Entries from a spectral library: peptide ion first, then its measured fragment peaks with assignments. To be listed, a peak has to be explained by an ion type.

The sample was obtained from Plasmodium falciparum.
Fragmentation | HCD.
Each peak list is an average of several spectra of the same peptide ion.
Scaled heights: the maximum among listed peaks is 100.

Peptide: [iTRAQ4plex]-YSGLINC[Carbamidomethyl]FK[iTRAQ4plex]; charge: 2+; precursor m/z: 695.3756
(133.0431,10%) imm(C(cam))
(136.0758,22%) imm(Y)
(145.1082,76%) cleaved tag
(200.1396,6%) internal IN-CO
(228.1346,6%) internal IN
(258.1454,13%) internal SGL
(275.0814,5%) internal NC[Carbamidomethyl]
(280.1782,12%) a1
(291.2153,100%) y1
(308.1731,22%) b1
(395.2054,6%) b2
(434.2165,6%) b3-H2O
(438.2841,49%) y2
(452.2271,48%) b3
(537.3164,45%) a4
(565.3112,69%) b4
(581.2897,4%) y3-NH3
(598.3151,40%) y3
(650.4026,3%) a5
(678.3964,20%) b5
(686.3717,10%) prec-H2O²⁺
(686.8671,12%) prec-NH3²⁺
(712.3580,71%) y4
(792.4396,12%) b6
(825.4424,39%) y5
(938.5302,8%) y6
(952.4663,4%) b7
(995.5487,18%) y7
(1065.5554,5%) y8-NH3
(1082.5804,38%) y8
Chance of being right: 99%